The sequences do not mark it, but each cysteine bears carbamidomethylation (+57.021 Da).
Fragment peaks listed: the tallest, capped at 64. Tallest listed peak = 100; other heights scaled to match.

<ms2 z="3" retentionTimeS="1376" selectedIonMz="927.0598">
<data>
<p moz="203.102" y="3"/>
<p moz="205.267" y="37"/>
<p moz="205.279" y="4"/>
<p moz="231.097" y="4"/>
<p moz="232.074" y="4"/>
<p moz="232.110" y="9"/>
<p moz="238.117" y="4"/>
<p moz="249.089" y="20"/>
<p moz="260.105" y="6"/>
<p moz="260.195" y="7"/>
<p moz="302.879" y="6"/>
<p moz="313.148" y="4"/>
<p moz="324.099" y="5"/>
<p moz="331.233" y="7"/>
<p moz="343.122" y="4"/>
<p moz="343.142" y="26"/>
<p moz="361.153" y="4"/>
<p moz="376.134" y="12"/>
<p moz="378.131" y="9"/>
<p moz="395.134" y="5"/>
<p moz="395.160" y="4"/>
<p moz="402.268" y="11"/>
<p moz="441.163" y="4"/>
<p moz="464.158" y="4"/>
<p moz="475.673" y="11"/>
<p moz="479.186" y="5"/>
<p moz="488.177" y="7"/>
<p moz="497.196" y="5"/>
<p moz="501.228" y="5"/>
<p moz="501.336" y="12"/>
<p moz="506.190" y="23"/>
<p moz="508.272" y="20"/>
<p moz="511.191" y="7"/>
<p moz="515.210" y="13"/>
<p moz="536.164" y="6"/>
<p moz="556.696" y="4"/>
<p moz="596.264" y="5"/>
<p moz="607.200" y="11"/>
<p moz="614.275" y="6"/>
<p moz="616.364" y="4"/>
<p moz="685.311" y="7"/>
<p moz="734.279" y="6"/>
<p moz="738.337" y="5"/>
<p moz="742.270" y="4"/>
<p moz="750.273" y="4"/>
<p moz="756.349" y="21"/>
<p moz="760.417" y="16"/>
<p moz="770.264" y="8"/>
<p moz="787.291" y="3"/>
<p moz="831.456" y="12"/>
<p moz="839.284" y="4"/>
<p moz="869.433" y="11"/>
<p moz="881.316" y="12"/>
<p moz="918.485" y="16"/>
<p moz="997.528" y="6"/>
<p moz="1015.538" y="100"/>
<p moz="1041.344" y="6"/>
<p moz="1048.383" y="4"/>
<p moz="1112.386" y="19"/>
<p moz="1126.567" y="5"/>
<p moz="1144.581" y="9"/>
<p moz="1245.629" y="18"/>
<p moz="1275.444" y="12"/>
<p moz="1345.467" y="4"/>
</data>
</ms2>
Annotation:
| m/z | ion |
|---|---|
| 260.195 | y2 |
| 331.233 | y3 |
| 402.268 | y4 |
| 501.336 | y5 |
| 616.364 | y6 |
| 760.417 | y8 |
| 831.456 | y9 |
| 918.485 | y10 |
| 1015.538 | y11 |
| 508.272 | y11^2+ |
| 1144.581 | y12 |
| 1245.629 | y13 |
| 249.089 | b2 |
| 378.131 | b3 |
| 506.190 | b4 |
| 734.279 | b6 |
| 881.316 | b7 |
| 1041.344 | b8 |
| 1112.386 | b9 |
| 1275.444 | b10 |
| 997.528 | y11-H2O |
| 1126.567 | y12-H2O |
| 488.177 | b4-H2O |
| 1048.383 | b9-CH4SO |
| 203.102 | internal TE-CO |
| 231.097 | internal TE |
| 232.074 | internal CA |
| 232.110 | internal CV-CO |
| 260.105 | internal CV |
| 313.148 | internal PSAG |
| 324.099 | internal YC |
| 343.142 | internal CVT-H2O |
| 361.153 | internal CVT |
| 376.134 | internal PMM[Oxidation] |
| 395.134 | internal CAY |
| 515.210 | internal PSAGSD |
| 536.164 | internal PMM[Oxidation]C |
| 607.200 | internal PMM[Oxidation]CA |
| 770.264 | internal PMM[Oxidation]CAY |
Candidate peptides:
1. M[Oxidation]TEQPMM[Oxidation]CAYCVTEPSAGSDVAAIK, toss-up
2. M[Oxidation]TEQPM[Oxidation]MCAYCVTEPSAGSDVAAIK, toss-up
Protein: Medium-chain specific acyl-CoA dehydrogenase, mitochondrial (Acadm, P45952)
Taxon: Mus musculus
Observed mass: 2778.158 Da

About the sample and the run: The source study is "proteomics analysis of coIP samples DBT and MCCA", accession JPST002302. Sampled organism(s): Mus musculus. Sample conditions: genotype: wild type; treatment: anti-DBT antibody pull-down. Digestion was done with trypsin. Instrument used: Q Exactive. Fragmentation used: HCD.